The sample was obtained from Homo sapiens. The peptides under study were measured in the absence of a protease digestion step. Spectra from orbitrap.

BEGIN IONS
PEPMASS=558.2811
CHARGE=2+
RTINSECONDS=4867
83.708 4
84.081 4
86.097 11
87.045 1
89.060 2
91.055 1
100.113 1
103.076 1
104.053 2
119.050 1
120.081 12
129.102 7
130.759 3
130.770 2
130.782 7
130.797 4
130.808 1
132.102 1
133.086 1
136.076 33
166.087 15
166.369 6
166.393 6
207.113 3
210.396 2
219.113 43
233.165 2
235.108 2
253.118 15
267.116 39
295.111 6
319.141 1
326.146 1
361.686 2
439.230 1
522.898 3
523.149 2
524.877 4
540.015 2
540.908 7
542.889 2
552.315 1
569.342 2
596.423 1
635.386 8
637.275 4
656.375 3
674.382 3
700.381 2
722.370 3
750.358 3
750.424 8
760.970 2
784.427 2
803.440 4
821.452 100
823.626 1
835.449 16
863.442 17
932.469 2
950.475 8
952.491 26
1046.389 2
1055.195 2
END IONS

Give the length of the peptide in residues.
A total of 9 residues.

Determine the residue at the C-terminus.
Phenylalanine, symbol F.

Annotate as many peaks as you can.
* 166.09 = y1
* 253.12 = y2
* 635.39 = y5
* 821.45 = y7
* 952.49 = y8
* 295.11 = b2
* 637.28 = b5
* 319.14 = b5 2+
* 750.36 = b6
* 863.44 = b7
* 950.48 = b8
* 235.11 = y2-H2O
* 803.44 = y7-H2O
* 932.47 = b8-H2O
* 267.12 = a2
* 722.37 = a6
* 835.45 = a7
* 86.10 = L/I immonium
* 104.05 = M immonium
* 120.08 = F immonium
* 136.08 = Y immonium

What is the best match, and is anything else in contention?
YMADRLLSF
Estimated confidence: 99%

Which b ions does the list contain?
b2, b5, b6, b7 and b8.

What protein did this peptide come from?
Cullin-9 (CUL9, Q8IWT3), residues 1600 to 1608.